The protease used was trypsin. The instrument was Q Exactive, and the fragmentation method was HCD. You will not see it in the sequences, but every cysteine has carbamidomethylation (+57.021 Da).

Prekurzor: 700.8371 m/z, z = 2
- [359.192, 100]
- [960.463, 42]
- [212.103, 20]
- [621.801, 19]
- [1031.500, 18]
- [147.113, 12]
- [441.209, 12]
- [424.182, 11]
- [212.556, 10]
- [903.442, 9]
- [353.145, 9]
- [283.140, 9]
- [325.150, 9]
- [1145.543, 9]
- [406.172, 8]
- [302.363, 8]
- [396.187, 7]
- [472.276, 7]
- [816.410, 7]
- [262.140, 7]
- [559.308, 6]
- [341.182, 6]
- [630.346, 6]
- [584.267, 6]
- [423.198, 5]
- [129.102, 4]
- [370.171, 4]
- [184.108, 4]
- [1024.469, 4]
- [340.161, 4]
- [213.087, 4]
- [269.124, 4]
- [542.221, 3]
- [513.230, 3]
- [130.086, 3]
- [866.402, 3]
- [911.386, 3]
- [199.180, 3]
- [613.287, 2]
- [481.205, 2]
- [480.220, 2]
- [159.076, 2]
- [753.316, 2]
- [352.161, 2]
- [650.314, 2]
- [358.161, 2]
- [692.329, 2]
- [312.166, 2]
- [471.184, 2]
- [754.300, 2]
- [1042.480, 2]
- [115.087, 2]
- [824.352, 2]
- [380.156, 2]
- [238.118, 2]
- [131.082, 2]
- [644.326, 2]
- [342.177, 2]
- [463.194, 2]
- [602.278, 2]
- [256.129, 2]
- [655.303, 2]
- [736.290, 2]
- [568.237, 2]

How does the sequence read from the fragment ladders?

Neutral mass 1399.660 Da (precursor m/z 700.8371, 2+).

y ladder, read from the C-terminal end, beginning with water plus a proton (19.018):
y1 147.113: +128.095 = K
y2 262.140: +115.027 = D
y3 359.192: +97.052 = P
y4 472.276: +113.084 = L/I
y5 559.308: +87.032 = S
y6 630.346: +71.038 = A
y 816.410: +186.064 = maybe W, or A + D, or E + G; order not shown
y 903.442: +87.032 = S
y 960.463: +57.021 = G
y 1031.500: +71.037 = A
y 1145.543: +114.043 = N
From the end of the y ladder to the whole peptide (MH+): 255.12 = an unread stretch

The b series is read from the N-terminus and starts from a proton (1.007):
b2 159.076: +158.069 = maybe A + S, or G + T; order not shown
b3 256.129: +97.053 = P
b4 370.171: +114.042 = N
b5 441.209: +71.038 = A
b 1042.480: +601.271 = an unread stretch
Subtract the last b ion from the whole peptide (MH+, less water): 340.18 = an unread stretch

What the steps support is [158.069]PNAGS[186.064]ASLPDK; they leave the rest open. L stands for leucine or isoleucine, which have the same mass.

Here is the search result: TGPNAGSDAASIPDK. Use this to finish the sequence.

158.069 Da is TG, whose residues add up to 158.069.
186.064 Da is DA, whose residues add up to 186.064.
Peptide mass: 1399.658 Da (calculated).

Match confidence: secure
Matched peaks:
- 129.102: y1-H2O
- 130.086: y1-NH3
- 131.082: a2
- 147.113: y1
- 159.076: b2
- 184.108: internal PN-CO
- 212.103: internal PN
- 213.087: internal PD
- 238.118: b3-H2O
- 256.129: b3
- 262.140: y2
- 269.124: internal GPN
- 283.140: internal PNA
- 340.161: internal GPNA
- 341.182: y3-H2O
- 342.177: a4
- 352.161: b4-H2O
- 353.145: b4-NH3
- 359.192: y3
- 370.171: b4
- 423.198: b5-H2O
- 424.182: b5-NH3
- 441.209: b5
- 472.276: y4
- 480.220: b6-H2O
- 481.205: b6-NH3
- 542.221: internal PNAGSD
- 559.308: y5
- 568.237: b7-NH3
- 613.287: y13-NH3++
- 621.801: y13++
- 630.346: y6
- 650.314: y14++
- 692.329: precursor-NH3++
- 753.316: b9-H2O
- 754.300: b9-NH3
- 816.410: y8
- 824.352: b10-H2O
- 903.442: y9
- 911.386: b11-H2O
- 960.463: y10
- 1024.469: b12-H2O
- 1031.500: y11
- 1042.480: b12
- 1145.543: y12